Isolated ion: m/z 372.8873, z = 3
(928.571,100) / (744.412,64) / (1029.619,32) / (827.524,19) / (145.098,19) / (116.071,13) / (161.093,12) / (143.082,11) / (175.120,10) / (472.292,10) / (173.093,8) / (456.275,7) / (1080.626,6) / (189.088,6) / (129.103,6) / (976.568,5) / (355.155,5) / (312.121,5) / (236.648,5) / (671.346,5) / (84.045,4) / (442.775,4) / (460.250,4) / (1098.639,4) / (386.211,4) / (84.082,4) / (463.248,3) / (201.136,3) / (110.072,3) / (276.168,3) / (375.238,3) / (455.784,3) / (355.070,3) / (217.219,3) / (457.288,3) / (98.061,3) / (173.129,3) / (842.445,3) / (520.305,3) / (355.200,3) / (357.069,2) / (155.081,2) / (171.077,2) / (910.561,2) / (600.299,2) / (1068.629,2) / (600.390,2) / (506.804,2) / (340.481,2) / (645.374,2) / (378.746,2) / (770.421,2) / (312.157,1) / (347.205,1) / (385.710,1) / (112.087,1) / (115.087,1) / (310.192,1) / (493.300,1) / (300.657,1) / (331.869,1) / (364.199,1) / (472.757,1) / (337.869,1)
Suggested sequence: STTARKPVTR [confident, 99%]
PTMs: none | Elemental formula: C46H85N17O15 | Calculated monoisotopic mass: 1115.6411 Da | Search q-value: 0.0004 | Residues the ladder does not order: none
Annotation:
(928.571,100) = y8 / (744.412,64) = ? / (1029.619,32) = y9 / (827.524,19) = y7 / (145.098,19) = int TA-CO / (116.071,13) = ? / (161.093,12) = a2 / (143.082,11) = ? / (175.120,10) = y1 / (472.292,10) = y4 / (173.093,8) = int TA / (456.275,7) = y8-NH3²⁺ / (1080.626,6) = ? / (189.088,6) = b2 / (129.103,6) = ? / (976.568,5) = ? / (355.155,5) = ? / (312.121,5) = ? / (236.648,5) = y4²⁺ / (671.346,5) = ? / (84.045,4) = ? / (442.775,4) = ? / (460.250,4) = ? / (1098.639,4) = ? / (386.211,4) = ? / (84.082,4) = imm(K-NH3) / (463.248,3) = ? / (201.136,3) = ? / (110.072,3) = ? / (276.168,3) = y2 / (375.238,3) = y3 / (455.784,3) = y8-H2O²⁺ / (355.070,3) = ? / (217.219,3) = ? / (457.288,3) = int TARK / (98.061,3) = ? / (173.129,3) = ? / (842.445,3) = ? / (520.305,3) = ? / (355.200,3) = ? / (357.069,2) = ? / (155.081,2) = int TA-H2O / (171.077,2) = b2-H2O / (910.561,2) = y8-H2O / (600.299,2) = ? / (1068.629,2) = ? / (600.390,2) = y5 / (506.804,2) = y9-NH3²⁺ / (340.481,2) = ? / (645.374,2) = b6 / (378.746,2) = y6²⁺ / (770.421,2) = ? / (312.157,1) = ? / (347.205,1) = ? / (385.710,1) = ? / (112.087,1) = imm(R-NH3) / (115.087,1) = ? / (310.192,1) = ? / (493.300,1) = ? / (300.657,1) = ? / (331.869,1) = ? / (364.199,1) = ? / (472.757,1) = ? / (337.869,1) = ?

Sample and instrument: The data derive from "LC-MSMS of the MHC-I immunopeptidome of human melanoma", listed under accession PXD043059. Organism: Homo sapiens. Experimental condition: extract: MHC class I immunoprecipitated peptides. The experiment did not involve protease digestion of the sample. For these measurements the instrument was orbitrap.